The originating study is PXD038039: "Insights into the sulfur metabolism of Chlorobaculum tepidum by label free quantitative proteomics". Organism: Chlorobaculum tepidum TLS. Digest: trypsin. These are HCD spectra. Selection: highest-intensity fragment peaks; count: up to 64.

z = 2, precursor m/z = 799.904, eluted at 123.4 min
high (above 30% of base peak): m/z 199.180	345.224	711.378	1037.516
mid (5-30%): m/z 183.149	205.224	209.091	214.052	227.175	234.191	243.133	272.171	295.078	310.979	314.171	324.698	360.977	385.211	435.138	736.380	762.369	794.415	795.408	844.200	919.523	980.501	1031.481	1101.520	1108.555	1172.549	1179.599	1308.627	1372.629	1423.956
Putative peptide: LLEAAGWM[Oxidation]PGPDGIR [0.90]
Modified residues: oxidation on M8; Cleavages seen: 5 of 14; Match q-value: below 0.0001; From protein: Peptide ABC transporter, periplasmic peptide-binding protein (CT1632, Q8KBZ8); Residues: 359-373; Order not fixed by the main ion series: E3-A4, G6-M8, P9-D12, G13-R15
Fragment assignments: a2 = 199.180, b2 = 227.175, int LE = 243.133, int LEA = 314.171, y3 = 345.224, y7 = 711.378, y8-CH4SO = 794.415, y10-CH4SO = 1037.516, y10 = 1101.520, y11-CH4SO = 1108.555, y11 = 1172.549, y13-CH4SO = 1308.627, y13 = 1372.629